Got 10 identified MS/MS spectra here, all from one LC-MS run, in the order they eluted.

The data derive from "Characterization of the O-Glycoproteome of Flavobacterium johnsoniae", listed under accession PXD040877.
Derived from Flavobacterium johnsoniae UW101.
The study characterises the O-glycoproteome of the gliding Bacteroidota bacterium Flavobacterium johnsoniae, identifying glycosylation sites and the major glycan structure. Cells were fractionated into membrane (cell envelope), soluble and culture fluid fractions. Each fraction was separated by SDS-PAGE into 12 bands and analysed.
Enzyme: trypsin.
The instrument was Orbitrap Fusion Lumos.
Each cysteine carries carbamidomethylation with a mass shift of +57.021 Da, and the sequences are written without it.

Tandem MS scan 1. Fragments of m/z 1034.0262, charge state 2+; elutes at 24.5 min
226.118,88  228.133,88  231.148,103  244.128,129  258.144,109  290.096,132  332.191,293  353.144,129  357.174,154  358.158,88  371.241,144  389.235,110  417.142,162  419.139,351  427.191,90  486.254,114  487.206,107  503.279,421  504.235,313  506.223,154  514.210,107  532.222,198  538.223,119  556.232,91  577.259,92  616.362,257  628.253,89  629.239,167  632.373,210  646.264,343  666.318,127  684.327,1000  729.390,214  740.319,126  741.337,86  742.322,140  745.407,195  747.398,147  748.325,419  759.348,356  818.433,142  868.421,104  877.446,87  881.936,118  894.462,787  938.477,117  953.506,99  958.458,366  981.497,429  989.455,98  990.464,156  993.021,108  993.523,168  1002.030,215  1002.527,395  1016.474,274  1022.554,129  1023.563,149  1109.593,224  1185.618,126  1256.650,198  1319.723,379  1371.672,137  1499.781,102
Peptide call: KLFDKDAYKPLPM[Oxidation]GDGQK
Posterior probability: 90%
Protein: Surface antigen (D15) (Fjoh_1690, A5FJ90)
Location: 479-496
Identified fragments: y7-CH4SO 684.327; y9-CH4SO 894.462; b8 981.497; y7 748.325; prec-CH4SO^2+i 1002.527; b11 1319.723; y9 958.458; y5 504.235; y3 332.191; b9 1109.593; prec-CH4SO^2 1002.030; b6-H2O 729.390; b5 632.373; y12-CH4SO 1256.650; int(PM[Oxidation]GD) 417.142; int(FDKD) 506.223; y10-CH4SO+i 1023.563; b6 747.398; b3-H2O 371.241; b7 818.433; y13-CH4SO 1371.672; y10-CH4SO 1022.554; y11-CH4SO 1185.618; y2-NH3 258.144; y5-NH3 487.206; y14-CH4SO 1499.781; a8 953.506

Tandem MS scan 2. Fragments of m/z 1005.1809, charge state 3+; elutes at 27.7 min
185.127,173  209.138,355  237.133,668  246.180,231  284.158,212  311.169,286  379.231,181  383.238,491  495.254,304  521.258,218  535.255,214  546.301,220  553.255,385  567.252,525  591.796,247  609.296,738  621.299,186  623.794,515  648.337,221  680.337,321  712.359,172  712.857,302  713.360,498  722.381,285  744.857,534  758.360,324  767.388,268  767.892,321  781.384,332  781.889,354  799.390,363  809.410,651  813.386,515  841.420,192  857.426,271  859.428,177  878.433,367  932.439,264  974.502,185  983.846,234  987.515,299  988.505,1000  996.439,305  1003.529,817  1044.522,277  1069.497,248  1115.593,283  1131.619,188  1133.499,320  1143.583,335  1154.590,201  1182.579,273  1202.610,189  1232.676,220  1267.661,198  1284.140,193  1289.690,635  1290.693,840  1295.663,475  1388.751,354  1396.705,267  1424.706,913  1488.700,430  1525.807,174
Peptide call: LAESERM[Oxidation]YHLLEHVGTKPNVFYHVK
Posterior probability: 99%
Protein: 4Fe-4S ferredoxin, iron-sulfur binding domain protein (Fjoh_1635, A5FJF2)
Location: 991-1015
Identified fragments: b12-CH4SO 1424.706; y11+i 1290.693; y8 1003.529; y11 1289.690; b12^2 744.857; b9^2 567.252; b10^2 623.794; b13^2 813.386; y3 383.238; b11-CH4SO 1295.663; b12 1488.700; y12 1388.751; int(PNVFYH) 758.360; b11^2 680.337; b9 1133.499; b8 996.439; int(PNV) 311.169; b10-CH4SO 1182.579; b8-CH4SO 932.439; b9-CH4SO 1069.497; prec-CH4SO^3 983.846; y2 246.180; y4 546.301; y10 1232.676; y9 1131.619; int(PNVFY) 621.299; y13 1525.807; b2 185.127

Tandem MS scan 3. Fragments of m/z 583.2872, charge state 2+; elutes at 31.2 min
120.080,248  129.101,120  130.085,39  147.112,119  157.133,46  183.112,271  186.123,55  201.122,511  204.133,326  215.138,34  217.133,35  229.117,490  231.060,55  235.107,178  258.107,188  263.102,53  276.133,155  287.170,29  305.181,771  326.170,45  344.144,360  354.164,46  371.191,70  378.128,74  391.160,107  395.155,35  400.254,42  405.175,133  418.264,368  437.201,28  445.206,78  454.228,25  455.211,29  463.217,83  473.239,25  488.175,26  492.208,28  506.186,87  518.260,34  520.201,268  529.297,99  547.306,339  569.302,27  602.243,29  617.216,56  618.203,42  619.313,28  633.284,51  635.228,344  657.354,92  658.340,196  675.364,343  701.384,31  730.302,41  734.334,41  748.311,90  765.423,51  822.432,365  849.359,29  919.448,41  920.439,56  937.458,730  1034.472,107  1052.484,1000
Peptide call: IDDFQEITGK
Posterior probability: 99%
Protein: Copper-exporting ATPase (Fjoh_2536, A5FGV9)
Location: 555-564
Identified fragments: y9 1052.484; y3 305.181; y8 937.458; a2 201.122; b2 229.117; y4 418.264; y7 822.432; b3 344.144; y6 675.364; y5 547.306; y2 204.133; int(DFQE) 520.201; immonium F 120.080; y6-NH3 658.340; int(QE) 258.107; int(DF-CO) 235.107; int(FQ) 276.133; int(FQE) 405.175; y1-H2O 129.101; y1 147.112; int(DFQ) 391.160; y9-H2O 1034.472; y5-H2O 529.297; y6-H2O 657.354; b6 748.311; int(DDFQ) 506.186; int(DDF) 378.128; int(QEI) 371.191; y8-NH3 920.439; y2-H2O 186.123; int(DD) 231.060; int(DF) 263.102; y4-H2O 400.254; b6-H2O 730.302; y8-H2O 919.448; y1-NH3 130.085; int(IT) 215.138; int(FQEI) 518.260; y3-H2O 287.170; b5-NH3 602.243

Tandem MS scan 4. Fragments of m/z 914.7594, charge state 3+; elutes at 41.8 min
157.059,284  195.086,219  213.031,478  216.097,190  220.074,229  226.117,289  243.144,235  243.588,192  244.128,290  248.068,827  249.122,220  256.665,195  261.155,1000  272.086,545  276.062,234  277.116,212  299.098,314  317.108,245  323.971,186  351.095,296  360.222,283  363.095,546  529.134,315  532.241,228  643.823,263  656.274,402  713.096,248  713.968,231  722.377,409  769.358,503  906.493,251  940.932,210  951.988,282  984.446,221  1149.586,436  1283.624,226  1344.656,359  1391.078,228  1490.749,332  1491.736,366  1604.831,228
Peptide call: SCDNSFESVILFGHNEAITNFVNK
Posterior probability: 90%
Protein: Phosphohistidine phosphatase, SixA (Fjoh_4536, A5FB85)
Location: 96-119
Identified fragments: y2 261.155; b2 248.068; b3 363.095; y10 1149.586; y6 722.377; y13 1490.749; int(DNS-H2O) 299.098; y2-NH3 244.128; y3 360.222; y17^2 951.988; y11^2 643.823; y8 906.493; int(DNS) 317.108; y2-H2O 243.144; a2 220.074

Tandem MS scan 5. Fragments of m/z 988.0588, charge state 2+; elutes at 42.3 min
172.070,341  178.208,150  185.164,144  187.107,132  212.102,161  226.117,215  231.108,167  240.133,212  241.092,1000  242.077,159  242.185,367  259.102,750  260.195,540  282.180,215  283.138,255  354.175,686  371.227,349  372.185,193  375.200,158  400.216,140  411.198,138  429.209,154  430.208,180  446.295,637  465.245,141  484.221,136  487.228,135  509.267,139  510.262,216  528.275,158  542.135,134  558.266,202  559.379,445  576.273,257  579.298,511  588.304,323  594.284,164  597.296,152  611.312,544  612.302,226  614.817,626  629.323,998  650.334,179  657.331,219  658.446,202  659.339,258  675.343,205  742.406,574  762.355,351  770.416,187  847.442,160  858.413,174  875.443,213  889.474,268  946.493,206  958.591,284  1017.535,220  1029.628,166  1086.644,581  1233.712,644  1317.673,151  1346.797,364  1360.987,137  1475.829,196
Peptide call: NGSLKEIFGAGTAAVISVIK
Posterior probability: 99%
Protein: Branched-chain-amino-acid aminotransferase (Fjoh_4770, A5FAK5)
Location: 292-311
Identified fragments: b3-H2O 241.092; b6 629.323; b3 259.102; b4-H2O 354.175; y13 1233.712; y4 446.295; b13-H2O^2 614.817; y12 1086.644; b7 742.406; b6-H2O 611.312; y2 260.195; b12-H2O^2 579.298; y5 559.379; y2-H2O 242.185; y14 1346.797; int(LKE) 371.227; b2 172.070; b12^2 588.304; y10 958.591; b8 889.474; b14^2 659.339; b6-NH3 612.302; b10 1017.535; b9 946.493; y6 658.446; y15 1475.829; b4 372.185; b14-H2O^2 650.334; a3 231.108; y11 1029.628; b3-NH3 242.077; b14 1317.673; b10^2 509.267; int(SV) 187.107

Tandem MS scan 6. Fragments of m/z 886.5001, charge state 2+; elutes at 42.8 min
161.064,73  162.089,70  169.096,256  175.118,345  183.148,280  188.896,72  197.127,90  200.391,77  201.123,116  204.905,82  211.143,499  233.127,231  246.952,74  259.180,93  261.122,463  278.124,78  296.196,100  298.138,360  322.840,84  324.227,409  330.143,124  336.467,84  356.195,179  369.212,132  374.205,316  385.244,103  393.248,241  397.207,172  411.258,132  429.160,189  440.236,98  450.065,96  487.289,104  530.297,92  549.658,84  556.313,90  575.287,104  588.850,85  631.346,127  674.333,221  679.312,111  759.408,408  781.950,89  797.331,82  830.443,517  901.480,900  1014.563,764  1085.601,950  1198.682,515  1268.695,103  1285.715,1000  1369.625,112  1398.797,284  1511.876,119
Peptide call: YPLLSLALAAGASQQIR
Posterior probability: 99%
Protein: Molybdopterin dehydrogenase, FAD-binding (Fjoh_4201, A5FC65)
Location: 87-103
Identified fragments: y13 1285.715; y11 1085.601; y9 901.480; y10 1014.563; y8 830.443; y12 1198.682; int(PL) 211.143; b2 261.122; int(PLL) 324.227; y7 759.408; y1 175.118; b3 374.205; y14 1398.797; int(PL-CO) 183.148; a2 233.127; b3-H2O 356.195; int(PLLS) 411.258; y5 631.346; y15 1511.876; int(LS) 201.123; b4 487.289; y13-NH3 1268.695; int(LSLA) 385.244; b5-H2O 556.313

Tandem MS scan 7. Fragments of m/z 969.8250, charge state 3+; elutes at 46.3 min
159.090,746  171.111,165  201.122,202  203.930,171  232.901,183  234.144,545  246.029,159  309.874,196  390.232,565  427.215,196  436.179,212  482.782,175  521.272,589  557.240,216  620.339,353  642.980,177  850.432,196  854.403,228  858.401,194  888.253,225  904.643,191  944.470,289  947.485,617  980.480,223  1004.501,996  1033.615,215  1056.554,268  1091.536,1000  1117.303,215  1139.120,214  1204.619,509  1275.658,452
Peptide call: EKELNSIELFSWGVALSGPTEVMGVSK
Posterior probability: 90%
Protein: Pyrrolo-quinoline quinone repeat domain-containing protein (Fjoh_0237, A5FNF3)
Location: 442-468
Identified fragments: y11 1091.536; y10 1004.501; immonium W 159.090; y9 947.485; y5 521.272; y4 390.232; y2 234.144; y12 1204.619; y13 1275.658; y6 620.339; b9 1056.554; int(SI) 201.122; int(PTEV) 427.215; y8 850.432; int(VA) 171.111

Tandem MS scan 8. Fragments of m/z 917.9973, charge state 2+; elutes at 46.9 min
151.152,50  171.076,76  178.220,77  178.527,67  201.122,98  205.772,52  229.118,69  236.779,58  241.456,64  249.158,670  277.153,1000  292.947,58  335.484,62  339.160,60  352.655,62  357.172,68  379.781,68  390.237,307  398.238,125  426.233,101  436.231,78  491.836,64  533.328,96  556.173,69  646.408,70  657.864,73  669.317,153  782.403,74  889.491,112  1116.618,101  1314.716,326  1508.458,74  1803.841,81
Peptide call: YILMPTNLQDIVSSIK
Posterior probability: 90%
Protein: Transcriptional regulator, GntR family (Fjoh_1116, A5FKX2)
Location: 142-157
Identified fragments: b2 277.153; a2 249.158; y12 1314.716; b3 390.237; int(PTNLQD) 669.317; y8 889.491; int(PTNL) 426.233; y10 1116.618; int(SI) 201.122; y5 533.328; y12^2 657.864; y6 646.408; int(DI) 229.118; int(LQD) 357.172

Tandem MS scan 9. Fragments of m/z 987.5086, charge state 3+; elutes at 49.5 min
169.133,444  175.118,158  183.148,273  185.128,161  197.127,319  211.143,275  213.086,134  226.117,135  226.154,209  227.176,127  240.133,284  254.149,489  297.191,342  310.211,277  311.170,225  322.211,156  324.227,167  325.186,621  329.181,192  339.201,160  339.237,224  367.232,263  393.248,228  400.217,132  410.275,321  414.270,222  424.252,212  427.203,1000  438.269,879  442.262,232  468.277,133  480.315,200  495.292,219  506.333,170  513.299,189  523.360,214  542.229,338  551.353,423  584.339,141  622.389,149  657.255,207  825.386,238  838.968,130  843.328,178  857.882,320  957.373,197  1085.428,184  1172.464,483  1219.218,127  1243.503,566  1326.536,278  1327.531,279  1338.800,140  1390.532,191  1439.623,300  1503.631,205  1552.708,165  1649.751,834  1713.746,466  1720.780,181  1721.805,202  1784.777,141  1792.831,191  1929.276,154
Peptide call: IAGPVIIAGSLLAAPILM[Oxidation]ASQNWDDHDR
Posterior probability: 99%
Protein: DUF2723 domain-containing protein (Fjoh_1626, A5FJG8)
Location: 659-686
Identified fragments: y3 427.203; b5 438.269; y14-CH4SO 1649.751; int(AGPV) 325.186; y10 1243.503; int(GPV) 254.149; y9 1172.464; y14 1713.746; b6 551.353; y4 542.229; a5 410.275; y12-CH4SO 1439.623; int(AAP) 240.133; y11-CH4SO+i 1327.531; y11-CH4SO 1326.536; int(PVI) 310.211; int(GPVI) 367.232; a6 523.360; y5 657.255; y12 1503.631; y7 957.373; int(IAGS) 329.181; y11 1390.532; y8 1085.428; y6 843.328; int(PIL) 324.227; y13-CH4SO 1552.708; b2 185.128; b4 339.201; y1 175.118; y15 1784.777; int(AGP) 226.117

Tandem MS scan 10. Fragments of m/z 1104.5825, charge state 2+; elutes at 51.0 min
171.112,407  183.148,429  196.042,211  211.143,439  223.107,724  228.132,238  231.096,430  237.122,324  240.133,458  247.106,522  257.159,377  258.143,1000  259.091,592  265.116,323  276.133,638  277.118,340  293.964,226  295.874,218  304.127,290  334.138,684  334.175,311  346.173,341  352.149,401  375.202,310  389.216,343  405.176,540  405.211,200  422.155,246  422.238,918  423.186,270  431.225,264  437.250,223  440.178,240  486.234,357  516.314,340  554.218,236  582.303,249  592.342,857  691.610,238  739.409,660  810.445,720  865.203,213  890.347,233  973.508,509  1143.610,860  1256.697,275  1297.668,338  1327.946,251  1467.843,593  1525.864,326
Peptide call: VASYTYGPLLGLYAFGLFQK
Posterior probability: 90%
Protein: Na+/solute symporter (Fjoh_4818, A5FAF9)
Location: 417-436
Identified fragments: b3 258.143; y3 422.238; y10 1143.610; y5 592.342; y7 810.445; int(SYT-H2O) 334.138; y6 739.409; int(AFG) 276.133; y8 973.508; b3-H2O 240.133; b2 171.112; int(SYT) 352.149; y2-H2O 257.159; int(LFQ) 389.216; int(GLY) 334.175; y11 1256.697; int(ASYT) 423.186; int(YGPL) 431.225; y3-NH3 405.211